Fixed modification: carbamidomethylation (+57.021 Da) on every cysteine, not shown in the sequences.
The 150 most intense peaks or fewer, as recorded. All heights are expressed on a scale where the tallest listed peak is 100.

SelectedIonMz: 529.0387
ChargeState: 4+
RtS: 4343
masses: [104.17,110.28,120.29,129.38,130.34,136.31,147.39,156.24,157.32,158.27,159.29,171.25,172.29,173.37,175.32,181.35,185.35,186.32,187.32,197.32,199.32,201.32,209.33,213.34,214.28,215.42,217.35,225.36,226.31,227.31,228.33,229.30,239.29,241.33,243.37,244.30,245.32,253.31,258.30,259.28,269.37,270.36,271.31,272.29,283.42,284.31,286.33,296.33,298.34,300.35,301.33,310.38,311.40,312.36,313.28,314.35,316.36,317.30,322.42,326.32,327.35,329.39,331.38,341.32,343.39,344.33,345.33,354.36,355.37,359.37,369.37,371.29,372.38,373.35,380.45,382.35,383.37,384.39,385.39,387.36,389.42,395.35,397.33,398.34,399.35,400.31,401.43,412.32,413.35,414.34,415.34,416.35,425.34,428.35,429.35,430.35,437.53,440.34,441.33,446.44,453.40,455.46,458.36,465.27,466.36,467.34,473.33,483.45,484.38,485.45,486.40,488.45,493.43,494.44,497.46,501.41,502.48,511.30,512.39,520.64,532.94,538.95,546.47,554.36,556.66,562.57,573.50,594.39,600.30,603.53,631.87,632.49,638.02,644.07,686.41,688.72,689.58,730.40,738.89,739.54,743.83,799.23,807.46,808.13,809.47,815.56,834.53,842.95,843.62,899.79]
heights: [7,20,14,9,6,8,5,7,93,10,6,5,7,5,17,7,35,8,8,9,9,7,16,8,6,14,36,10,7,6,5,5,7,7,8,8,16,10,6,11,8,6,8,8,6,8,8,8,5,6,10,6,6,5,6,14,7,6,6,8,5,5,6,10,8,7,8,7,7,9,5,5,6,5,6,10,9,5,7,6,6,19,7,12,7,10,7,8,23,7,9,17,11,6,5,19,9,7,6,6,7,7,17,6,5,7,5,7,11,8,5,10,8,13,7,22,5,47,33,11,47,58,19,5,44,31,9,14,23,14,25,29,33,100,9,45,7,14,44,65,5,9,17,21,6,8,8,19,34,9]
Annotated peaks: 175.32 (y1), 331.38 (y2), 430.35 (y3), 546.47 (y9(2+)), 603.53 (y10(2+)), 688.72 (y12(2+)), 738.89 (y13(2+)), 562.57 (y15(3+)), 899.79 (y16(2+)), 644.07 (y17(3+)), 185.35 (b2), 316.36 (b3), 157.32 (a2 or y1-H2O), 104.17 (imm. M), 110.28 (imm. H), 120.29 (imm. F)
Interpretation: AIMIAHTLGNAFNLSEVRR - 0.99
Chemical formula: C92H153N29O26S
Theoretical neutral mass: 2112.1262 Da
Share of listed intensity explained: 24%
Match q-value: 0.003
Neutral mass: 2112.126 Da
Order not shown by the fragments: A1-I2, A5-H6, L8-G9, A11-E16

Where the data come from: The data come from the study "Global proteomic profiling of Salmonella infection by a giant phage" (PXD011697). Sample conditions: organism: Salmonella enterica serovar Typhimurium; material: cells; medium: M9CA medium with glucose. Protease: trypsin. The instrument was Orbitrap Fusion Lumos. Fragment m/z values are accurate only to about 0.5.